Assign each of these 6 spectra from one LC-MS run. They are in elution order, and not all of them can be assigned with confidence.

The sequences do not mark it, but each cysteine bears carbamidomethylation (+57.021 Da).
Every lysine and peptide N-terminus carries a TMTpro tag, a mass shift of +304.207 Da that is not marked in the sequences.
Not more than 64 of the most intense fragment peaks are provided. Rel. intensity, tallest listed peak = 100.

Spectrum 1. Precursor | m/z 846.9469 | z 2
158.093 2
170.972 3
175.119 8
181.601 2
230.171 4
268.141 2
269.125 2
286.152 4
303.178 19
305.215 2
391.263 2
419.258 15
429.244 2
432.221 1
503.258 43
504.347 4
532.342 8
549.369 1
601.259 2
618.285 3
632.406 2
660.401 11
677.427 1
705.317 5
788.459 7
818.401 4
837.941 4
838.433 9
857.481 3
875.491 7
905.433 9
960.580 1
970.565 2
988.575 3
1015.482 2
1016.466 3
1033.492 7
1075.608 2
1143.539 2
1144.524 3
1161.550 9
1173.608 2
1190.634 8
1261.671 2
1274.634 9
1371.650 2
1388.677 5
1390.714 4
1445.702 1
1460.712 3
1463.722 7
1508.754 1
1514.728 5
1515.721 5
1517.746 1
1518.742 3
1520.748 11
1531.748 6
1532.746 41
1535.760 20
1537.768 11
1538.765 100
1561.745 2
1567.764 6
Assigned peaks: 175.119 y1, 303.178 y2, 432.221 y3, 503.258 y4, 618.285 y5, 705.317 y6, 818.401 y7, 905.433 y8, 1033.492 y9, 1161.550 y10, 1274.634 y11, 419.258 b1, 532.342 b2, 660.401 b3, 788.459 b4, 875.491 b5, 988.575 b6, 1075.608 b7, 1190.634 b8, 1261.671 b9, 1390.714 b10, 158.093 y1-NH3, 286.152 y2-NH3, 601.259 y5-NH3, 1015.482 y9-H2O, 1016.466 y9-NH3, 1143.539 y10-H2O, 1144.524 y10-NH3, 857.481 b5-H2O, 970.565 b6-H2O, 1173.608 b8-NH3, 391.263 a1, 504.347 a2, 632.406 a3, 960.580 a6, 837.941 p-H2O++, 838.433 p-NH3++, 305.215 whole tag
Candidates:
#1 NLQQSISDAEQR (confidence 0.99)
Elemental formula: C63[13C]7H118N20[15N]2O26
Mass error: +1.7 ppm
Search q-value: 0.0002
Protein match: Keratin, type II cytoskeletal 1 (KRT1, P04264)
Position in protein: 421-432
Protein's organism: Homo sapiens
Observed mass: 1691.879 Da
Residues the ladder does not order: none

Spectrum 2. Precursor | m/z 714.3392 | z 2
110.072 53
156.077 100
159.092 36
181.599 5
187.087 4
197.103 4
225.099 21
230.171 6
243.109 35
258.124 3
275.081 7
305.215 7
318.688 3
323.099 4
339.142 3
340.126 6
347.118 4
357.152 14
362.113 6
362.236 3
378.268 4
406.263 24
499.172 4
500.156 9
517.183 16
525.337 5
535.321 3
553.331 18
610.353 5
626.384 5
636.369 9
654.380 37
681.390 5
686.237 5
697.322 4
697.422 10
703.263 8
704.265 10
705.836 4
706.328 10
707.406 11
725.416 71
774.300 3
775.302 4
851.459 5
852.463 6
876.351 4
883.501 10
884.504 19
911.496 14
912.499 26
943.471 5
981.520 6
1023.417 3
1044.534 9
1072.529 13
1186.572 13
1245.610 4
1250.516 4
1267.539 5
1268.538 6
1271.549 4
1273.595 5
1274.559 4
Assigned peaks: 156.077 y1, 243.109 y2, 357.152 y3, 517.183 y4, 703.263 y5, 774.300 y6, 406.263 b1, 553.331 b2, 654.380 b3, 725.416 b4, 911.496 b5, 225.099 y2-H2O, 339.142 y3-H2O, 340.126 y3-NH3, 499.172 y4-H2O, 500.156 y4-NH3, 686.237 y5-NH3, 535.321 b2-H2O, 636.369 b3-H2O, 707.406 b4-H2O, 378.268 a1, 525.337 a2, 626.384 a3, 697.422 a4, 883.501 a5, 258.124 internal AW, 275.081 internal CN, 347.118 internal WC, 362.113 internal CNS, 110.072 Imm-H, 159.092 Imm-W, 305.215 whole tag
Candidates:
#1 TFTAWCNSH (confidence 0.99)
Elemental formula: C57[13C]7H91N15[15N]2O18S
Mass error: +1.0 ppm
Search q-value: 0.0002
Observed mass: 1426.664 Da
Residues the ladder does not order: none

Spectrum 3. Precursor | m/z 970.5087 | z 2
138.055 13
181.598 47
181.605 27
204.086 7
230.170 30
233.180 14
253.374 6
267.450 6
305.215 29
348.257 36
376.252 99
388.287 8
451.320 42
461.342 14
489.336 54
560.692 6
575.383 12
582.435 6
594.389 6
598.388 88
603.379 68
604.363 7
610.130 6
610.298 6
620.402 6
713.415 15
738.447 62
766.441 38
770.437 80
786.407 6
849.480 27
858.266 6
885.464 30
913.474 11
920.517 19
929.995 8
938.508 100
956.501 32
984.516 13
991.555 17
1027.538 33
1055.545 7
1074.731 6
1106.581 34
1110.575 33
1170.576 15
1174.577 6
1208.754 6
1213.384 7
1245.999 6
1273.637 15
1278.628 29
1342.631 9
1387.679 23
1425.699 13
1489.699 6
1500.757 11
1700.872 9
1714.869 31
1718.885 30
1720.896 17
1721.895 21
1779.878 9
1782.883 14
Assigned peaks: 451.320 y1, 598.388 y2, 713.415 y3, 770.437 y4, 885.464 y5, 956.501 y6, 1027.538 y7, 1174.577 y8, 376.252 b1, 489.336 b2, 603.379 b3, 766.441 b4, 913.474 b5, 984.516 b6, 1055.545 b7, 1170.576 b8, 1342.631 b10, 1489.699 b11, 1110.575 y8-CH4SO, 1273.637 y9-CH4SO, 1387.679 y10-CH4SO, 1500.757 y11-CH4SO, 849.480 b5-CH4SO, 920.517 b6-CH4SO, 991.555 b7-CH4SO, 1106.581 b8-CH4SO, 1278.628 b10-CH4SO, 1425.699 b11-CH4SO, 348.257 a1, 461.342 a2, 575.383 a3, 738.447 a4, 938.508 p-CH4SO++, 305.215 whole tag
Candidates:
#1 AINYM(ox)AADGDFK (confidence 0.99)
Elemental formula: C74[13C]14H136N16[15N]4O26S
Mass error: +1.1 ppm
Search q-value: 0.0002
Protein match: Galectin-1 (Lgals1, P16045)
Position in protein: 117-128
Protein's organism: Mus musculus
Observed mass: 1939.003 Da
Residues the ladder does not order: none

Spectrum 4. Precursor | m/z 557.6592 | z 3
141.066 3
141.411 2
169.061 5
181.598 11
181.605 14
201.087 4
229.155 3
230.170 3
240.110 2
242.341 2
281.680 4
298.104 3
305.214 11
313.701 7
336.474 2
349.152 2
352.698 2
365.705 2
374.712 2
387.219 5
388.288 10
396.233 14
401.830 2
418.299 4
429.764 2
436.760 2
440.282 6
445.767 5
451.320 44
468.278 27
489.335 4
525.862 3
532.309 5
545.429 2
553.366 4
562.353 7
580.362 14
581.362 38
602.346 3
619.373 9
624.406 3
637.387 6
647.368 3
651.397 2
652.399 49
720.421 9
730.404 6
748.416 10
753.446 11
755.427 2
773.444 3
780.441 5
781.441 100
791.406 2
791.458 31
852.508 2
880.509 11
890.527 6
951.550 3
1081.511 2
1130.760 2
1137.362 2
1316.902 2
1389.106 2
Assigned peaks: none made
Candidates: unidentified
Observed mass: 1669.956 Da

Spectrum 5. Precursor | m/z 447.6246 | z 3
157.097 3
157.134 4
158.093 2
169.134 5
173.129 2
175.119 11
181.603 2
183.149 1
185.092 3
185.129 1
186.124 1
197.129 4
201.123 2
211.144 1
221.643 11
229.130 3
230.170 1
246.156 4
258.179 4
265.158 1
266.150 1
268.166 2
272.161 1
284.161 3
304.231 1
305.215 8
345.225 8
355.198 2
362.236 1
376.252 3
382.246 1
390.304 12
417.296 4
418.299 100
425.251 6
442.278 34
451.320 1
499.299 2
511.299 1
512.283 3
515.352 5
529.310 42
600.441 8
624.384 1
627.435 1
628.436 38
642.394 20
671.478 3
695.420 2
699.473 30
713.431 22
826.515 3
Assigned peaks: 175.119 y1, 246.156 y2, 345.225 y3, 442.278 y4, 221.643 y4++, 529.310 y5, 265.158 y5++, 642.394 y6, 713.431 y7, 826.515 y8, 418.299 b1, 515.352 b2, 628.436 b3, 699.473 b4, 158.093 y1-NH3, 229.130 y2-NH3, 425.251 y4-NH3, 511.299 y5-H2O, 512.283 y5-NH3, 624.384 y6-H2O, 695.420 y7-H2O, 390.304 a1, 600.441 a3, 671.478 a4, 157.097 internal SP-CO, 157.134 internal LA-CO, 169.134 internal PV-CO, 173.129 internal IS-CO, 183.149 internal PL-CO, 185.092 internal SP, 185.129 internal LA, 197.129 internal PV, 201.123 internal IS, 211.144 internal PL, 266.150 internal SPV-H2O, 268.166 internal PVA, 272.161 internal AIS, 284.161 internal SPV, 355.198 internal SPVA, 305.215 whole tag
Candidates:
#1 LPLAISPVAR (confidence 0.99)
Elemental formula: C56[13C]7H110N14[15N]2O15
Mass error: +0.6 ppm
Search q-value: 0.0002
Protein match: Tubulin--tyrosine ligase-like protein 12 (Ttll12, Q3UDE2)
Position in protein: 285-294
Protein's organism: Mus musculus
Observed mass: 1339.852 Da
Residues the ladder does not order: none

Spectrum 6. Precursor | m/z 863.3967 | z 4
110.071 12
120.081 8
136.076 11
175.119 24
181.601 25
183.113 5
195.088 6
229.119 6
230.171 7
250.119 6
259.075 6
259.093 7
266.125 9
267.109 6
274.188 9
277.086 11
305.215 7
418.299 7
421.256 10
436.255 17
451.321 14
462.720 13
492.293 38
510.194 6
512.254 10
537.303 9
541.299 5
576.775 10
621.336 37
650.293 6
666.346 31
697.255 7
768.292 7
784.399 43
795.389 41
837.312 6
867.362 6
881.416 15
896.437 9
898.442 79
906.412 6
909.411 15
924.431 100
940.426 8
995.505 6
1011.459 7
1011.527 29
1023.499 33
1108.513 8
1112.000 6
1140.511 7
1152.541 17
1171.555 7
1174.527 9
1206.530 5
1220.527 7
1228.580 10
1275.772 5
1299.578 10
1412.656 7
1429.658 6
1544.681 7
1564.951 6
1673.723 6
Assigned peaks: 175.119 y1, 274.188 y2, 421.256 y3, 492.293 y4, 621.336 y5, 784.399 y6, 898.442 y7, 1011.527 y8, 1171.555 y9, 1228.580 y10, 1429.658 y12, 1544.681 y13, 1673.723 y14, 436.255 b1, 537.303 b2, 666.346 b3, 795.389 b4, 924.431 b5, 1023.499 b6, 1152.541 b7, 1299.578 b8, 1412.656 b9, 881.416 y7-NH3, 1140.511 y20-H2O++, 906.412 b5-H2O, 896.437 a5, 995.505 a6, 195.088 internal GH, 229.119 internal EV, 259.075 internal EM(ox)-H2O, 259.093 internal EE, 266.125 internal AGH, 267.109 internal HE, 277.086 internal EM(ox), 110.071 Imm-H, 120.081 Imm-F, 136.076 Imm-Y, 305.215 whole tag
Candidates:
#1 MTEEEVEM(ox)LVAGHEDSNGCINYEAFVR selected as M+1 (confidence 0.99)
Elemental formula: C139[13C]7H226N36[15N]2O52S3
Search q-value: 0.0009
Protein match: Myosin light polypeptide 6 (Myl6, Q60605)
Position in protein: 120-146
Protein's organism: Mus musculus
Observed mass: 3449.558 Da (M+1 peak)
Residues the ladder does not order: V10-H13, S16-N17

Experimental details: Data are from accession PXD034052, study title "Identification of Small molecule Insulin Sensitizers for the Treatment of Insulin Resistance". This sample is of Mus musculus origin. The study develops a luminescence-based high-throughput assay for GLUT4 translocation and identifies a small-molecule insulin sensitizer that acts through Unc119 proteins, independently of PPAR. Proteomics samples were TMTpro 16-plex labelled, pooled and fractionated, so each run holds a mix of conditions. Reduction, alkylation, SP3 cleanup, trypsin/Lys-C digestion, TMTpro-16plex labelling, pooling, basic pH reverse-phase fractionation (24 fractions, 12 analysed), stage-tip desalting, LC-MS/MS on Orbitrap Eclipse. The sample: multiplex: pooled TMTpro-16plex channels of mixed experimental conditions. Proteins were subjected to digestion with trypsin. Fragment spectra were generated by HCD and measured on Orbitrap Eclipse.